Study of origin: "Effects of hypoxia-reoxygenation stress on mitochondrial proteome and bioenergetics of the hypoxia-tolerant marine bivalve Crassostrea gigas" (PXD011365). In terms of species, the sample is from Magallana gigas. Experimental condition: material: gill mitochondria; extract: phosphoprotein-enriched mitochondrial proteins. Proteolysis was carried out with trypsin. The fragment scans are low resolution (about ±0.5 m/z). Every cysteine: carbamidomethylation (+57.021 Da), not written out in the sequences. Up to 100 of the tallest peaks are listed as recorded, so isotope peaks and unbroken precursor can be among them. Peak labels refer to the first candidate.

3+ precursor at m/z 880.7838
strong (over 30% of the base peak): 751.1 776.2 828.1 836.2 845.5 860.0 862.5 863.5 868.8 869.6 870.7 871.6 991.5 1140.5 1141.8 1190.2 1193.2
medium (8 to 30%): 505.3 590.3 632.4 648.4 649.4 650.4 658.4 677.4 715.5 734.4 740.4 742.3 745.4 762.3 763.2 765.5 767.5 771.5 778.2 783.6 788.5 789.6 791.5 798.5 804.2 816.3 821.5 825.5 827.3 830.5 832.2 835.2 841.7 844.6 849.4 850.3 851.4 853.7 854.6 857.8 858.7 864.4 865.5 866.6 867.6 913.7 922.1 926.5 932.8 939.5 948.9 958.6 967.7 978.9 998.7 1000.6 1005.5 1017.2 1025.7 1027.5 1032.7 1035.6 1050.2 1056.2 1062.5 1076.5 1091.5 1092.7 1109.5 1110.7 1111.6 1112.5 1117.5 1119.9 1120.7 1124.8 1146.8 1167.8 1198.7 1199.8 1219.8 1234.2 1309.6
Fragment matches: 590.3 (y5), 740.4 (b13^2), 751.1 (y13^2), 776.2 (y6 or b14^2), 798.5 (b7 or y14-H2O^2), 825.5 (b15^2), 922.1 (y16^2), 926.5 (b8), 991.5 (y8), 1027.5 (b9), 1076.5 (b19^2), 1140.5 (b10), 1190.2 (b21^2)
Top candidate: WPQAMAIQTLPQNAVQSWTNLSR (highly likely)
Theoretical neutral mass: 2639.3278 Da
Precursor mass error: +0.7 ppm
Explained intensity: 19%